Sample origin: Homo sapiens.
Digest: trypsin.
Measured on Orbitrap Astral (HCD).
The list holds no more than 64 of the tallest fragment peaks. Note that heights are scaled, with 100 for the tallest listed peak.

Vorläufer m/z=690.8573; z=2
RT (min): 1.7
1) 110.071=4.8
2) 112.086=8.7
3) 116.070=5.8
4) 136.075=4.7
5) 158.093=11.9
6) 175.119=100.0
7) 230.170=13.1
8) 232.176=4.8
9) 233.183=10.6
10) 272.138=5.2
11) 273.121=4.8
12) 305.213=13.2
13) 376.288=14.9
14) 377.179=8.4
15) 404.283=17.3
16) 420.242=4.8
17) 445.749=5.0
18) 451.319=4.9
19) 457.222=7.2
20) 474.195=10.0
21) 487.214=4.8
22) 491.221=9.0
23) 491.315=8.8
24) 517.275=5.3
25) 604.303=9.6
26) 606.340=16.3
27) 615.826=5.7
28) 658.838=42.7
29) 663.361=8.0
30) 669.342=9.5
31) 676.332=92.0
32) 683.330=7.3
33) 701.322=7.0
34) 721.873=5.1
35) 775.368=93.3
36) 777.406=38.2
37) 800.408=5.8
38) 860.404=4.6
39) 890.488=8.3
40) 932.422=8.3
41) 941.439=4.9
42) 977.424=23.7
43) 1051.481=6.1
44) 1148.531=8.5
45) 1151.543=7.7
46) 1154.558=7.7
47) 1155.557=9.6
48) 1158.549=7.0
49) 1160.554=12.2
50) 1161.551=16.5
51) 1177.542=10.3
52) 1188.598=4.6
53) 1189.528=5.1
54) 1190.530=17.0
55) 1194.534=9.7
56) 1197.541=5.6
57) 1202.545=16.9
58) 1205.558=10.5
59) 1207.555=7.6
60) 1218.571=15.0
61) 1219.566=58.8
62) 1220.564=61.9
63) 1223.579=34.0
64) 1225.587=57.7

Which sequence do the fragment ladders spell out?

The precursor m/z of 690.8573 at charge 2+ translates to a neutral mass of 1379.700 Da.

From a start of water plus a proton (19.018), the y ions read from the C-terminal end:
y1 175.119: +156.101 = R
y3 377.179: +202.060 = a gap that fits A + M, or D + S (order open)
y4 491.221: +114.042 = N
y5 604.303: +113.082 = L/I
y7 775.368: +171.065 = a gap that fits G + N (order open)
y9 977.424: +202.056 = a gap that fits D + S (order open)
Remaining mass between the last y ion and MH+: 403.28 = V with the terminal +304.21

The b series goes from the N-terminus, and its starting value is a proton (1.007):
b1 404.283: +403.276 = V with the terminal +304.21
b2 491.315: +87.032 = S
b3 606.340: +115.025 = D
b4 663.361: +57.021 = G
b5 777.406: +114.045 = N
b6 890.488: +113.082 = L/I

These singly charged ions give only part of the sequence: [+304.2071]-VSDGNLN<202.060>R. Leu and Ile weigh the same, so both are written L.

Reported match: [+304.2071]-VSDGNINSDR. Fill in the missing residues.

SD accounts for the 202.060 gap (calc. 202.059).
Peptide mass: 1379.697 Da (calculated).

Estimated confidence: 0.99
Ion assignments:
mz,ion
175.12,y1 +R
377.18,y3 +SD
491.22,y4 +N
604.30,y5 +I
775.37,y7 +GN
977.42,y9 +SD
404.28,b1 +[+304.2071]-V
491.32,b2 +S
606.34,b3 +D
663.36,b4 +G
777.41,b5 +N
890.49,b6 +I
158.09,y1-NH3
272.14,y2-H2O
273.12,y2-NH3
474.20,y4-NH3
701.32,y6-NH3
376.29,a1
112.09,immonium R-NH3
305.21,intact tag